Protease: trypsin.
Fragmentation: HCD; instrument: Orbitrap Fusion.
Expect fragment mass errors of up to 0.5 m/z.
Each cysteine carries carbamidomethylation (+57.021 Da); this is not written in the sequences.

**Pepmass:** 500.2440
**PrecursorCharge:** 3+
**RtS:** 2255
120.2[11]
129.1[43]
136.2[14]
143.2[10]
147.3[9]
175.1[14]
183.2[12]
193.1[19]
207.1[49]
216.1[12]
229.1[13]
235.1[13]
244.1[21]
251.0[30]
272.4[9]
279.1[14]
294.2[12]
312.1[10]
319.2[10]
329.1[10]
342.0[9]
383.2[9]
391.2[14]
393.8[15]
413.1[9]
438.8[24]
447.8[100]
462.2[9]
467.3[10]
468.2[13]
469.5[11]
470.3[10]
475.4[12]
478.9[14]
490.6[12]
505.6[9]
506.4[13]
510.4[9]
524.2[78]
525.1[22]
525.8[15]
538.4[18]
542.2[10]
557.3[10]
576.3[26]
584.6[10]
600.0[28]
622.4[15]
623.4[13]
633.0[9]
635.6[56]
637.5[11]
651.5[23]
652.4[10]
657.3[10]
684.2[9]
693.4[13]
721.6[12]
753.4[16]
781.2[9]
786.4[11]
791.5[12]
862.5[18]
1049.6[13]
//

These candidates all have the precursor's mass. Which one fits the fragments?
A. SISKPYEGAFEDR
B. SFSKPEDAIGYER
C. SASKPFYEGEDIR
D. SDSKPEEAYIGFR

Answer: B

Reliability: 0.99
Matched peaks:
  524.2 y4
  207.1 a2
  862.5 b8
  175.1 y1
  136.2 Imm-Y
  1049.6 y9
  235.1 b2
  791.5 b7
  294.2 a3
  637.5 y5
  120.2 Imm-F
  467.3 y3
  633.0 y11++